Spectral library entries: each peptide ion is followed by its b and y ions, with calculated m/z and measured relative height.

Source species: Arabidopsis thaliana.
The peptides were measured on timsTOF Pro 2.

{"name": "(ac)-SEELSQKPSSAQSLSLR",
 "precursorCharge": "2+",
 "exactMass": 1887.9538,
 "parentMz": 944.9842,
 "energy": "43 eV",
 "m_z": [259.092,388.135,501.219,575.351,588.251,861.479,948.511,1045.564,1173.659,1301.717,1388.749,1401.649],
 "i": [82,59,82,100,40,13,74,56,39,45,50,47],
 "ion": ["b2","b3","b4","y5","b5","y8","y9","y10","y11","y12","y13","b13"]}

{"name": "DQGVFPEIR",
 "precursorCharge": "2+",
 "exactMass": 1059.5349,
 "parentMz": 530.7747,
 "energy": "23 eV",
 "m_z": [301.114,400.183,514.298,661.367,760.435,817.457],
 "i": [4,40,43,100,30,29],
 "ion": ["b3","b4","y4","y5","y6","y7"]}

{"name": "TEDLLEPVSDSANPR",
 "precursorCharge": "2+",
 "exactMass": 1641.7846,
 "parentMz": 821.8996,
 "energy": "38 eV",
 "m_z": [346.124,459.209,572.293,701.335,746.343,798.388,942.464,1071.506,1184.591],
 "i": [64,69,46,60,84,48,100,54,21],
 "ion": ["b3","b4","b5","b6","y7","b7","y9","y10","y11"]}

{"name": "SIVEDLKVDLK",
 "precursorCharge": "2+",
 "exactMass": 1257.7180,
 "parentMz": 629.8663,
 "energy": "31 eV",
 "m_z": [260.197,375.224,474.292,602.387,715.471,830.498,959.541,999.536,1058.609,1112.620],
 "i": [84,20,74,58,30,100,20,39,56,85],
 "ion": ["y2","y3","y4","y5","y6","y7","y8","b9","y9","b10"]}